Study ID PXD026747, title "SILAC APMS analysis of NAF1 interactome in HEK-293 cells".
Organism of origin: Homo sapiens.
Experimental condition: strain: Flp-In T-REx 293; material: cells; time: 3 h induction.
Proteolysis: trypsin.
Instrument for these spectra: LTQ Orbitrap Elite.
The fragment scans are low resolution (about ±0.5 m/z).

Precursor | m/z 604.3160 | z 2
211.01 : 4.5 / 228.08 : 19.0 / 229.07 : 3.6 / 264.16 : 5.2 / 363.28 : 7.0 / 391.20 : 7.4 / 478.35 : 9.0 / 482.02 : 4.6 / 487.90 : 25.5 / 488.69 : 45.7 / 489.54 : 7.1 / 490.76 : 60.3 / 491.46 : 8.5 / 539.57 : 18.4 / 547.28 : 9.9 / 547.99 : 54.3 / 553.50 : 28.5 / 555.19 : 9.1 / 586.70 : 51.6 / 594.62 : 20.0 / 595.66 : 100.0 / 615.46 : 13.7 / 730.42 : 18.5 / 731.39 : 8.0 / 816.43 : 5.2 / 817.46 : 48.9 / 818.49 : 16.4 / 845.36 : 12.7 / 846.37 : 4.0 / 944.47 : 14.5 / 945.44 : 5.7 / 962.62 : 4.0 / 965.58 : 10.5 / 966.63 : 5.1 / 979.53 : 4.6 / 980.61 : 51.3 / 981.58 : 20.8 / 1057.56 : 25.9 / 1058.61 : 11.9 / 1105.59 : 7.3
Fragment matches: y2 (264.16) | y5 (615.46) | y7 (817.46) | y8 (980.61) | y8++ (490.76) | y9++ (547.99) | b2 (228.08) | b3 (391.20) | b7 (845.36) | b8 (944.47) | b9 (1057.56) | y8-H2O (962.62) | y8-H2O++ (482.02) | y4 or b4 (478.35) | y6 or b6 (730.42) | parent-H2O++ (595.66) | y7 iso1 (818.49) | b7 iso1 (846.37) | b8 iso1 (945.44) | y8 iso1 (981.58) | b9 iso1 (1058.61)
What it could be:
1) LNYSDHDVIK(+4.03) (firm, 99%)
PTMs: a SILAC label on K10
Formula: C53H78[2H]4N14O18
Precursor mass error: -0.7 ppm
Explained intensity: 64%
Bonds covered: 7 of 9
From protein: AP-2 complex subunit mu (AP2M1, Q96CW1)
Residues: 411-420
Species: Homo sapiens
Residues whose order the peaks leave open: S4-D5, H6-D7